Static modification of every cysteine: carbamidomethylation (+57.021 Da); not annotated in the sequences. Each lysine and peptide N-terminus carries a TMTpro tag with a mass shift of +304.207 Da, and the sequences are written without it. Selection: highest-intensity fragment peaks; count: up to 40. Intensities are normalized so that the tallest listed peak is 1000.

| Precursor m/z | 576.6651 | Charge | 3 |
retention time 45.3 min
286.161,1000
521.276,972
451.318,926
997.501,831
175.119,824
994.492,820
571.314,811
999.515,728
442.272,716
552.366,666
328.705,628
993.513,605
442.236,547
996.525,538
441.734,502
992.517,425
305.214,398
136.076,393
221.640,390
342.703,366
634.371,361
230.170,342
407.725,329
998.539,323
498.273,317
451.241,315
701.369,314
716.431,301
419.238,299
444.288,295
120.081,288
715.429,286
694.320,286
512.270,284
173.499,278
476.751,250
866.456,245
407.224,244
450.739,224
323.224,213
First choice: HEIESLYTK
Chance of being right: 99%
Modifications: only the fixed ones; Chemical formula: C66[13C]14H128N14[15N]4O23; Monoisotopic mass: 1726.9751 Da; Mass error: -0.9 ppm; Stretches of unproven order: none
Peaks accounted for: 136.076 is immonium Y, 221.640 is b1++, 286.161 is b2++, 305.214 is tag ion, 342.703 is b3++, 407.224 is b4++, 441.734 is b5-H2O++, 442.236 is b5-H2O++ iso1, 442.272 is b1, 450.739 is b5++, 451.318 is y1, 498.273 is b6-H2O++, 552.366 is y2, 571.314 is b2, 715.429 is y3

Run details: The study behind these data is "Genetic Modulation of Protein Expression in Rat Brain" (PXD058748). Sample organism: Rattus norvegicus. Conditions of this sample: material: whole brain. Digestion: trypsin. Precursors were fragmented using HCD; instrument: Orbitrap Fusion.